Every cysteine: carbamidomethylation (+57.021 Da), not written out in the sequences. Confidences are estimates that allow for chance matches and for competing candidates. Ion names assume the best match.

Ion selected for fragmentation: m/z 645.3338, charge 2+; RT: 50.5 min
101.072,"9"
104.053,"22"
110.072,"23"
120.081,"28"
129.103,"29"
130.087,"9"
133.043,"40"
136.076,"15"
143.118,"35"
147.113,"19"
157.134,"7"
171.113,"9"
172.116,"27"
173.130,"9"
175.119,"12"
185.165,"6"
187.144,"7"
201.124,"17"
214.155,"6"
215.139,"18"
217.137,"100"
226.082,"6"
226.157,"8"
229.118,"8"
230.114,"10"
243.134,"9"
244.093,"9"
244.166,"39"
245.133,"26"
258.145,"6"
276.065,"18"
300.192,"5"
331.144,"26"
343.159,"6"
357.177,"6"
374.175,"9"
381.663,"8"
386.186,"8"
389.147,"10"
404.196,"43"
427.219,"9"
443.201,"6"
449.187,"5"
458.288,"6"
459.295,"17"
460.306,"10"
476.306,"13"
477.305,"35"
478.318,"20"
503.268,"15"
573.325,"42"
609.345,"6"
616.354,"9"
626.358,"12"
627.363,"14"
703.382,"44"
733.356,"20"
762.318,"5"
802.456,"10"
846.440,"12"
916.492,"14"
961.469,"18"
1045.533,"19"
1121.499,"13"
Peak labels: a2 (217.137), y6 (703.382), y3 (404.196), C(cam) immonium (133.043), y2 (244.166), y1-H2O (129.103), b2 (245.133), M immonium (104.053), y9 (1045.533), y1 (147.113), y4 (503.268), y8 (916.492), y7 (802.456), y1-NH3 (130.087), b3 (374.175), y5 (616.354), y2-H2O (226.157), y3-H2O (386.186), internal LEN (357.177), internal ENV (343.159), internal VSL (300.192)
Call: MLENVSLVCPK, probability 99%
Precursor mass error: +0.9 ppm; Matched intensity: 44%; Protein: Apolipoprotein B-100 (APOB, P04114); Residues: 31-41; Neutral mass: 1288.653 Da; Stretches of unproven order: M1-L2

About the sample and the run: Sample organism: Homo sapiens. The sample: material: liver tissue; method: LC-MS/MS, Q Exactive HF. Precursors were fragmented using HCD.